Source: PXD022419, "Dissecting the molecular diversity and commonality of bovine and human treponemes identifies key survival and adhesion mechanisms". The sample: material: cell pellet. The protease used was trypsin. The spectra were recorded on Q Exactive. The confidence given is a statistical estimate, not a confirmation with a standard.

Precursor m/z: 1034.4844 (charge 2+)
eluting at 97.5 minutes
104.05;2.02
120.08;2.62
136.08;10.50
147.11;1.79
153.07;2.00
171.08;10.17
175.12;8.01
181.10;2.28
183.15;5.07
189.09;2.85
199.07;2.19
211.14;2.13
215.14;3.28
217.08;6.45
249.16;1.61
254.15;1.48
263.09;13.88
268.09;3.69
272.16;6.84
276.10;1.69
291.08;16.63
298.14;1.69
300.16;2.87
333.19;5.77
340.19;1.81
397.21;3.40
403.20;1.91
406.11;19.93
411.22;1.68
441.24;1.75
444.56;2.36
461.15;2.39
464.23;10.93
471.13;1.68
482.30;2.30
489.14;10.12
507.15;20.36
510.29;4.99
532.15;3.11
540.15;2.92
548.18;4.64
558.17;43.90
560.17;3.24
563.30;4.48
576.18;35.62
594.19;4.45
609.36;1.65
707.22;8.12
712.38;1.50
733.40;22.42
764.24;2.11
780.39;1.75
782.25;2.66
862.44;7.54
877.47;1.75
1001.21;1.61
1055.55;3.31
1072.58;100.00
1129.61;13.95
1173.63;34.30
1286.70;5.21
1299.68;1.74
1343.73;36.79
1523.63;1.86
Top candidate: C[Pyro-carbamidomethyl]FDTSMGLTPLEGLVMGTR 0.75
Labelled peaks:
175.12: y1
333.19: y3
464.23: y4
563.30: y5
733.40: y7
862.44: y8
1072.58: y10
1173.63: y11
1286.70: y12
1343.73: y13
291.08: b2
406.11: b3
507.15: b4
594.19: b5
782.25: b7
1055.55: y10-NH3
489.14: b4-H2O
576.18: b5-H2O
707.22: b6-H2O
764.24: b7-H2O
263.09: a2
171.08: internal-TS-H2O
183.15: internal-PL-CO
189.09: internal-TS
199.07: internal-DT-H2O
211.14: internal-PL
215.14: internal-LT
217.08: internal-DT
254.15: internal-GLT-H2O
272.16: internal-GLT
276.10: internal-SMG
300.16: internal-LEG
340.19: internal-PLE
397.21: internal-PLEG
403.20: internal-MGLT
510.29: internal-PLEGL
609.36: internal-PLEGLV
104.05: M immonium
120.08: F immonium